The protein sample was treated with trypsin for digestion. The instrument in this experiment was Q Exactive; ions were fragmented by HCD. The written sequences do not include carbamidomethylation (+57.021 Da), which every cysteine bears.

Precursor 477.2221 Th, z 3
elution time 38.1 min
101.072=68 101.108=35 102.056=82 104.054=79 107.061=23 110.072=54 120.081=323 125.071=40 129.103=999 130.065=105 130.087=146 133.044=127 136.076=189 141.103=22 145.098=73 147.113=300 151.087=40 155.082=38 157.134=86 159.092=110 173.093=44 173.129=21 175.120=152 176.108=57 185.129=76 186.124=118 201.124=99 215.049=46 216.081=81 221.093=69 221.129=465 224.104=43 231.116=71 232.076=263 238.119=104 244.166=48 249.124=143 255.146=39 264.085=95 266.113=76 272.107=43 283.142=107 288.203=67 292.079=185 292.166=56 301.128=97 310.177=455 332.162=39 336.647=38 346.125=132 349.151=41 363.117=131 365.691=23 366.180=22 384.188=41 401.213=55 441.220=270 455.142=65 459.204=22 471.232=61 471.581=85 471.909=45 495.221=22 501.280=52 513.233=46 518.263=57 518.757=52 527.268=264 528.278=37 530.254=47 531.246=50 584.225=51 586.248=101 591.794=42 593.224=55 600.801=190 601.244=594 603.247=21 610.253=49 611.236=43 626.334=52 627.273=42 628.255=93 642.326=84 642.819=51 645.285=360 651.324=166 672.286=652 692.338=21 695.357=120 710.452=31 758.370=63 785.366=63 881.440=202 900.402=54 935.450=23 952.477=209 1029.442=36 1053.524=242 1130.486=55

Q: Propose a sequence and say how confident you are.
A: NGKTEDLACMYK, confident

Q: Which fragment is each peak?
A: [(129.103, "y1-H2O"), (672.286, "y5"), (601.244, "y4"), (310.177, "y2"), (645.285, "b6"), (147.113, "y1"), (441.220, "y3"), (136.076, "imm Y"), (130.087, "y1-NH3"), (346.125, "TED internal"), (363.117, "ACM internal"), (133.044, "imm C(cam)"), (283.142, "b3-NH3"), (301.128, "y4^2"), (628.255, "b6-NH3"), (102.056, "imm E"), (104.054, "imm M"), (455.142, "CMY internal"), (758.370, "b7"), (785.366, "y6"), (292.166, "y2-H2O"), (1130.486, "y9"), (401.213, "b4"), (900.402, "y7"), (584.225, "y4-NH3"), (530.254, "b5"), (513.233, "b5-NH3"), (627.273, "b6-H2O"), (384.188, "b4-NH3"), (336.647, "y5^2"), (1029.442, "y8"), (101.108, "imm K"), (495.221, "b9^2")]

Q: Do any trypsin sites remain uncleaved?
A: Total missed: 1 (after K3).

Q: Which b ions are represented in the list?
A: b4, b5, b6, b7 and b9.